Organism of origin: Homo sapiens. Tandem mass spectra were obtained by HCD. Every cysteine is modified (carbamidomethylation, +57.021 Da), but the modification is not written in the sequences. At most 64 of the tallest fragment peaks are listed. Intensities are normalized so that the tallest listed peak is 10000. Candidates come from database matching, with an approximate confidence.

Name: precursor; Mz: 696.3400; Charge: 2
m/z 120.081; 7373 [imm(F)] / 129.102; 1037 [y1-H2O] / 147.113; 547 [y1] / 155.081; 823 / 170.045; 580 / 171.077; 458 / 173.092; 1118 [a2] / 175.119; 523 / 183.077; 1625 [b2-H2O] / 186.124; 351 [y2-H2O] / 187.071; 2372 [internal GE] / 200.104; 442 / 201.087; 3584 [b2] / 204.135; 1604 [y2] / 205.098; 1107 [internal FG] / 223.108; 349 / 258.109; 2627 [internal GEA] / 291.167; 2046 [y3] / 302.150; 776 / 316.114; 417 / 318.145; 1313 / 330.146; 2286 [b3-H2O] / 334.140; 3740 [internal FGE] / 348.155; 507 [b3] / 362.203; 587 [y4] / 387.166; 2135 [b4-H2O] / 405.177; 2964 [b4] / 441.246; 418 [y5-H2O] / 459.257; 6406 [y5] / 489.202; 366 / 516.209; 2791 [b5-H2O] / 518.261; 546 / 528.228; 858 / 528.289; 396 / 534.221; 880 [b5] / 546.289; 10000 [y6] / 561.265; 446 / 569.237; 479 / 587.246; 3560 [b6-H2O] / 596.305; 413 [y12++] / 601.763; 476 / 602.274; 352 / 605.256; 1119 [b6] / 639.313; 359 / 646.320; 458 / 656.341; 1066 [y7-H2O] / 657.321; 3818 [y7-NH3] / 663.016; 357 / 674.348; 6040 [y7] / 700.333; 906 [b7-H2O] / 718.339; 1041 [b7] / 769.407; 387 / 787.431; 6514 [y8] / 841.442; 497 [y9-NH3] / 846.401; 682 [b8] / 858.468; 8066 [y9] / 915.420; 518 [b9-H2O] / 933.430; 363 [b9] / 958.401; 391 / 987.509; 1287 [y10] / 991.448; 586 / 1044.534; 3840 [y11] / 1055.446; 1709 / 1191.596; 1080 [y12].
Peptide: EAFGEALQSPASGK [90%]
Formula: C60H94N16O22
Mass error: -5.3 ppm
Share of listed intensity explained: 88%
Backbone bonds with an ion: 12 of 13
From protein: Outer dynein arm-docking complex subunit 4 (ODAD4, Q96NG3)
Residues: 553-566
Residues the ladder does not order: E1-A2